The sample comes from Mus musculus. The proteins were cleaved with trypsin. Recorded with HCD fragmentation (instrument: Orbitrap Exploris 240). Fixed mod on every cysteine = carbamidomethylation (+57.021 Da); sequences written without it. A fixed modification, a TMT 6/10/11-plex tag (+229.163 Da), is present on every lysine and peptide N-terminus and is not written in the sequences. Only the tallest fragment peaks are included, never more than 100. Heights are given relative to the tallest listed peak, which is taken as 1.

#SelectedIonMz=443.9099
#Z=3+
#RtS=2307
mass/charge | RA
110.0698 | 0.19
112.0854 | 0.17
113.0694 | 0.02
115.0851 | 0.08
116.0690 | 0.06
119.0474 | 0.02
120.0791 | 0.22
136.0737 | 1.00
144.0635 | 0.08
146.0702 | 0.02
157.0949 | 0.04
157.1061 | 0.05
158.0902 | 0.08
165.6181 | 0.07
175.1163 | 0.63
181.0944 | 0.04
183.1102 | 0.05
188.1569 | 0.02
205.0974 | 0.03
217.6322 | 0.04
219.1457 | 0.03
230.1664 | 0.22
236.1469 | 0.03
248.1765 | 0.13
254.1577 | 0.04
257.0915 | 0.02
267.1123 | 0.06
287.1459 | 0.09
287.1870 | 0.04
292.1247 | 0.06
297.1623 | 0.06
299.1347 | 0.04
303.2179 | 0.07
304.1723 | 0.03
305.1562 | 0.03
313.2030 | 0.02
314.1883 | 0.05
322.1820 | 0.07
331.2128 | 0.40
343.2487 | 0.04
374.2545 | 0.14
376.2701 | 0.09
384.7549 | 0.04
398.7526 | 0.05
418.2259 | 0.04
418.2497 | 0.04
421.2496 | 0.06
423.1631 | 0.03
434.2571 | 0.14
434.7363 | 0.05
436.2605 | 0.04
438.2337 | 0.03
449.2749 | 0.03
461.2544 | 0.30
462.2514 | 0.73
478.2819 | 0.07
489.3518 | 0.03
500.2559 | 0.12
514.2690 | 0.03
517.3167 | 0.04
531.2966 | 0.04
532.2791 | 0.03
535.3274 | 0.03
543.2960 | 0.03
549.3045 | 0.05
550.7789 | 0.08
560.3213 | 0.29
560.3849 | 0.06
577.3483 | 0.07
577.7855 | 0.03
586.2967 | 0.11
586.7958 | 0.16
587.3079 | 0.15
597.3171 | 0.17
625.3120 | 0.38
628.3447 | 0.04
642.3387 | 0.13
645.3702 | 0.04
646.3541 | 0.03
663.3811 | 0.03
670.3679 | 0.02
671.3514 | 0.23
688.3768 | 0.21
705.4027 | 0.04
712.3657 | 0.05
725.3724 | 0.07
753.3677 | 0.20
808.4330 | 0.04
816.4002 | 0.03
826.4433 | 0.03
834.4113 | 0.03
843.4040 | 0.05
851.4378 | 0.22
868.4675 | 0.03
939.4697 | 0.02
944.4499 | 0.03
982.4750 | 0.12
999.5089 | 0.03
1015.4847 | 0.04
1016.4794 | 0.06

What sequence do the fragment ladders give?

The 3+ precursor ion, m/z 443.9099, has neutral mass 1328.708 Da.

The y series goes from the C-terminus, and its starting value is water plus a proton (19.018):
y1 175.1163: +156.0985 = R
y3 478.2819: +303.1656 = maybe F + R; order not shown
y4 577.3483: +99.0664 = V
y5 705.4027: +128.0544 = Q
y6 868.4675: +163.0648 = Y
Step from the final y ion to the whole peptide (MH+): 461.25 = maybe M + T, after taking off the terminal +229.16; order not shown

With a proton (1.007) as the starting point, the b ladder from the N-terminus reads:
b1 331.2128: +330.2055 = T with the terminal +229.16
b2 462.2514: +131.0386 = M
b3 625.3120: +163.0606 = Y
b4 753.3677: +128.0557 = Q
b6 999.5089: +246.1412 = maybe F + V; order not shown
MH+ minus water minus the last b ion: 312.20 = a gap consistent with R + R

Between the cleavages of b 999.5089 and y 478.2819, by the precursor mass: 147.07 = F
Between the cleavages of b 999.5089 and y 175.1163, by the precursor mass: 156.10 = R

Matched peptide: TMYQVFRR. Calculated mass: 1328.723 Da.

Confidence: near certain
What each peak is:
  136.0737 Imm-Y
  462.2514 b2
  175.1163 y1
  331.2128 b1
  625.3120 b3
  461.2544 y3-NH3
  560.3213 y4-NH3
  851.4378 y6-NH3
  120.0791 Imm-F
  230.1664 cleaved tag
  688.3768 y5-NH3
  753.3677 b4
  597.3171 a3
  112.0854 Imm-R-NH3
  434.2571 a2
  500.2559 y7^2
  982.4750 b6-NH3
  158.0902 y1-NH3
  725.3724 a4
  577.3483 y4
  478.2819 y3
  303.2179 a1
  292.1247 internal YQ
  314.1883 y2-NH3
  434.7363 y6^2
  157.1061 y1-H2O
  705.4027 y5
  531.2966 internal QVFR
  868.4675 y6
  438.2337 precursor-NH3^3
  423.1631 internal MYQ
  304.1723 internal FR
  999.5089 b6
  313.2030 y2-H2O